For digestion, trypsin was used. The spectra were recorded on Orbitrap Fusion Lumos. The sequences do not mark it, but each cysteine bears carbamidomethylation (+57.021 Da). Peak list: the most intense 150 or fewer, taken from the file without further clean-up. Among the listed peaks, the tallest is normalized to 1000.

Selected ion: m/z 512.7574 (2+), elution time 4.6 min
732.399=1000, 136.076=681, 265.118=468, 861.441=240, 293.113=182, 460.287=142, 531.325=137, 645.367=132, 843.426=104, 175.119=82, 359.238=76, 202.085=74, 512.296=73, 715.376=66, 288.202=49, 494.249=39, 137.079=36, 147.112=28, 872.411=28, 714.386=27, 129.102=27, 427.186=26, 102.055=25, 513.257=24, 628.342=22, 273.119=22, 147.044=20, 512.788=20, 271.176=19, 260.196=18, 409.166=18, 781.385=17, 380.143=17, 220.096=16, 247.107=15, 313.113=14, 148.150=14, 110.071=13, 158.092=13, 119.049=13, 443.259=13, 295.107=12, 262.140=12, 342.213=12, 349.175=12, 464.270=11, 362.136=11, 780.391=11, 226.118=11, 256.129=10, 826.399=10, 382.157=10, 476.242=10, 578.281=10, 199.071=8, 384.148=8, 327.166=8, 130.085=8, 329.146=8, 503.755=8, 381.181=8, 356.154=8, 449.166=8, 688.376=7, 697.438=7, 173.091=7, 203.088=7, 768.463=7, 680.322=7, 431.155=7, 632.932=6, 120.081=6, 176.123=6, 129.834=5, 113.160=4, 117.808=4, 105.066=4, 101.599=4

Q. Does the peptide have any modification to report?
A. No, nothing to report.

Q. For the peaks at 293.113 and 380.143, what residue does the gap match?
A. Here the gap is 87.030, a match for serine (S) with its residue mass of 87.032.

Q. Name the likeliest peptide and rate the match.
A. YESNATALR
Est. probability: 0.99

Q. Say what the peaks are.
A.
| m/z | ion |
|---|---|
| 102.055 | Imm-E |
| 136.076 | Imm-Y |
| 137.079 | Imm-Y M+1 |
| 158.092 | y1-NH3 |
| 173.091 | internal-AT |
| 175.119 | y1 |
| 176.123 | y1 M+1 |
| 265.118 | a2 |
| 271.176 | y2-NH3 |
| 273.119 | internal-SNA |
| 288.202 | y2 |
| 293.113 | b2 |
| 342.213 | y3-NH3 |
| 359.238 | y3 |
| 362.136 | b3-H2O |
| 380.143 | b3 |
| 443.259 | y4-NH3 |
| 460.287 | y4 |
| 503.755 | precursor-H2O^2+ |
| 531.325 | y5 |
| 628.342 | y6-NH3 |
| 645.367 | y6 |
| 714.386 | y7-H2O |
| 715.376 | y7-NH3 |
| 732.399 | y7 |
| 843.426 | y8-H2O |
| 861.441 | y8 |

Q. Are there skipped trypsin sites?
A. It has none.

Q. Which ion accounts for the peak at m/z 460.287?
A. m/z 460.287 is assigned as y4, that is, the last 4 residues (TALR), charge 1+.